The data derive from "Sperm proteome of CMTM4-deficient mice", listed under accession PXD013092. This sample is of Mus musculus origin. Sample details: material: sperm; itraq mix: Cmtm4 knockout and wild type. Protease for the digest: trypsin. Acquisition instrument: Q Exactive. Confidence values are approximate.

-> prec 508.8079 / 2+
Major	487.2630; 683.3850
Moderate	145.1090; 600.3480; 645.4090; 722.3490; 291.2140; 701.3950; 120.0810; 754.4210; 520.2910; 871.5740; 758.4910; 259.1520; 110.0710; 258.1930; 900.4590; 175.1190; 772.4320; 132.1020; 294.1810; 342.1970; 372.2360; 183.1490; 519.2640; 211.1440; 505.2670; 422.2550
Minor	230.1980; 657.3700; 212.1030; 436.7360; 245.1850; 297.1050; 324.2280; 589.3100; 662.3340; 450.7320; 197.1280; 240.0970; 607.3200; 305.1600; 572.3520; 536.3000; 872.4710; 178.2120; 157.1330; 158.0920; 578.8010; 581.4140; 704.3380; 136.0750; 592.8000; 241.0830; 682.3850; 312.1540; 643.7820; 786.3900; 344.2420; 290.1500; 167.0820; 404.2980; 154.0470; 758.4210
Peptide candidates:
1) [+144.1021]-NIDLTAII (confident)
PTMs: an iTRAQ 4-plex tag on the N-terminus
Molecular formula: C43[13C]3H81N10[15N]O14
Theoretical neutral mass: 1015.6035 Da
Intensity explained: 46%
Protein: Outer dense fiber protein 2 (Odf2, A3KGV1)
Position in protein: 624-631
Protein's organism: Mus musculus
Neutral mass: 1015.601 Da
Termini: one end was not made by the enzyme
Explained peaks: 132.10 (y1+); 145.11 (intact tag); 245.19 (y2+); 259.15 (b1+); 344.24 (a2+); 372.24 (b2+); 487.26 (b3+); 572.35 (a4+); 600.35 (b4+); 683.39 (b5-H2O+); 701.40 (b5+); 754.42 (b6-H2O+); 772.43 (b6+)